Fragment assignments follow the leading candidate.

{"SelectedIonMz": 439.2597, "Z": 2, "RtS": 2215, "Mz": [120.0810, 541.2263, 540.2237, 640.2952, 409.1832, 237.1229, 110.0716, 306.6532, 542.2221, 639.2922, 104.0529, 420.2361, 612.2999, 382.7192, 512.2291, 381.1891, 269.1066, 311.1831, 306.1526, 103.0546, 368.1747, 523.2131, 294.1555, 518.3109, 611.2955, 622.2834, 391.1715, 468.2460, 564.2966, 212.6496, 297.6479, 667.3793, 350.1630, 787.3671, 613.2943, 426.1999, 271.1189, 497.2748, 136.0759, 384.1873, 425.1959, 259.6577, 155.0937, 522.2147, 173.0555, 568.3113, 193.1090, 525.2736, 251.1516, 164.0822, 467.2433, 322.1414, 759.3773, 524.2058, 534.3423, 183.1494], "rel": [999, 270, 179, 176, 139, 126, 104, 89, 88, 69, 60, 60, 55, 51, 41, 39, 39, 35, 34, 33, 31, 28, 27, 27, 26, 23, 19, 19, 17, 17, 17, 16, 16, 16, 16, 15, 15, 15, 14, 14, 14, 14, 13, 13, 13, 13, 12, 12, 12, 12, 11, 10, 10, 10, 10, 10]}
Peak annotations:
| m/z | ion |
|---|---|
| 110.0716 | H immonium |
| 183.1494 | a2 |
| 382.7192 | y7++ |
| 384.1873 | y3 |
| 497.2748 | y4 |
| 667.3793 | y6 |
Assignment: LPGIIHID (more likely than not)
Neutral mass: 876.505 Da

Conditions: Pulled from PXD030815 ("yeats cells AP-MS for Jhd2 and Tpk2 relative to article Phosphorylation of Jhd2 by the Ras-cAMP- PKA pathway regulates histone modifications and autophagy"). Organism: Saccharomyces cerevisiae. Experimental condition: material: affinity-purified protein complexes from cell lysate; medium: YPD rich medium; time: grown to OD600 1.0; extract: anti-FLAG or IgG bead affinity purification, on-bead trypsin digest. The digest was prepared with trypsin. Note that the data were acquired on Q Exactive HF with HCD fragmentation.